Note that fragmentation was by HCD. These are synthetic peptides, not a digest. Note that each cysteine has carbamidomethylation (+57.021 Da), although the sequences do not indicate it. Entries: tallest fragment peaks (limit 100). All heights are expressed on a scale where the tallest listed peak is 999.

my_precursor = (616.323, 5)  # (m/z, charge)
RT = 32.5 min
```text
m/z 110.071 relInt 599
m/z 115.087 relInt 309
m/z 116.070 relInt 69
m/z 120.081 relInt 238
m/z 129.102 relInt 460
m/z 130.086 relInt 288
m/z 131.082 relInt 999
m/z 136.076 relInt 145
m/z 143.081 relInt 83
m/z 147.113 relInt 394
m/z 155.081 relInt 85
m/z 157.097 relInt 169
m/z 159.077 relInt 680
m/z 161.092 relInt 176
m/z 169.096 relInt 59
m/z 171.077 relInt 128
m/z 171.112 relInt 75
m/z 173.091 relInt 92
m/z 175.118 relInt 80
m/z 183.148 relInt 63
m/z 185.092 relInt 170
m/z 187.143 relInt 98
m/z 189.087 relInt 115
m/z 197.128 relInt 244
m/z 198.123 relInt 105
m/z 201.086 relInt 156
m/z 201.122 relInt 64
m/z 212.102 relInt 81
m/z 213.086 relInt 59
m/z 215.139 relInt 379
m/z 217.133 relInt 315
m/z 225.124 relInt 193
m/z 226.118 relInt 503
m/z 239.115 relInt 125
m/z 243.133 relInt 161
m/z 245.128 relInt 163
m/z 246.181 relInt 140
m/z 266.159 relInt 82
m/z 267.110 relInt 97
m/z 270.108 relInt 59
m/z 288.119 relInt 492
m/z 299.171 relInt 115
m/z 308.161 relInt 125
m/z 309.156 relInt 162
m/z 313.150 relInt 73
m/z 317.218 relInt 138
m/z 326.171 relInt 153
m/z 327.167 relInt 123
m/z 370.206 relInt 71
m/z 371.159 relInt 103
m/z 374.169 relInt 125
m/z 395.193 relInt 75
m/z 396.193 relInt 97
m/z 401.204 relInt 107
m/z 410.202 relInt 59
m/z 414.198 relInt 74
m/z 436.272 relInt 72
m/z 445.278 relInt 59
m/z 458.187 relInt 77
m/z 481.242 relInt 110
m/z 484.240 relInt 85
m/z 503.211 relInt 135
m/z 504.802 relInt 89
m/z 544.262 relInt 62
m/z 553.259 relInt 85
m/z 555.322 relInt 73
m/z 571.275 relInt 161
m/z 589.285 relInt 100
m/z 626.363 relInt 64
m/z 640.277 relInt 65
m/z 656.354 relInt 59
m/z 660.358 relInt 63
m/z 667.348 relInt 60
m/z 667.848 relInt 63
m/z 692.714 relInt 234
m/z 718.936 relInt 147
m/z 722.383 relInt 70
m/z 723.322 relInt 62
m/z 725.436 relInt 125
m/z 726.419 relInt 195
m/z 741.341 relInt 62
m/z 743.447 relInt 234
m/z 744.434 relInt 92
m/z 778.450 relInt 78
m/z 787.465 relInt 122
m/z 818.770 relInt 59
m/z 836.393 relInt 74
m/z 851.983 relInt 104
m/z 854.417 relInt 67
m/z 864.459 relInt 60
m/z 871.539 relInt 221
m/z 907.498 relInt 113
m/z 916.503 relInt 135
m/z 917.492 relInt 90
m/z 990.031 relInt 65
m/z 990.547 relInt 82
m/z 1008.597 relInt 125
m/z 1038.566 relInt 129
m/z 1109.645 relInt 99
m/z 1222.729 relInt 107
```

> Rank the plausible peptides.
#1 SAELTSPQTSPFEEHTILTHKQGLQAVK | confident, 99%

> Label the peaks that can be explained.
imm. H (110.07) | imm. F (120.08) | y1-H2O (129.10) | y1-NH3 (130.09) | a2 (131.08) | y1 (147.11) | internal-SP-CO (157.10) | b2 (159.08) | internal-TS-CO (161.09) | internal-TS-H2O (171.08) | internal-GL (171.11) | internal-AE-CO (173.09) | internal-SP (185.09) | internal-LT-CO (187.14) | internal-TS (189.09) | internal-LT-H2O (197.13) | internal-PQ-CO (198.12) | internal-AE (201.09) | internal-LT (215.14) | internal-PF-CO (217.13) | internal-EL-H2O (225.12) | internal-PQ (226.12) | internal-HT (239.12) | internal-EL (243.13) | internal-PF (245.13) | y2 (246.18) | internal-EH (267.11) | b3-H2O (270.11) | b3 (288.12) | internal-QGL (299.17) | internal-PQT-H2O (309.16) | internal-SPQ (313.15) | y3 (317.22) | internal-PQT (327.17) | internal-GLQA (370.21) | internal-PFE (374.17) | b4 (401.20) | internal-TSPQ (414.20) | y8++ (436.27) | y4 (445.28) | internal-EHTI (481.24) | b5-H2O (484.24) | internal-PFEE (503.21) | y9++ (504.80) | y10++ (555.32) | b6-H2O (571.28) | b6 (589.29) | internal-PFEEH (640.28) | y17+++ (660.36) | y18+++ (692.71) | y13++ (718.94) | y7-NH3 (726.42) | y7 (743.45) | y14-H2O++ (778.45) | y14++ (787.47) | y15++ (851.98) | y8 (871.54) | y16-H2O++ (907.50) | y16++ (916.50) | y17++ (990.03) | y9 (1008.60) | y18++ (1038.57) | y10 (1109.65) | y11 (1222.73)

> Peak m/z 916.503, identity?
That peak, m/z 916.503, is y16++: the last 16 residues (EEHTILTHKQGLQAVK), charge 2+.

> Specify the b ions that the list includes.
b2, b3, b4 and b6.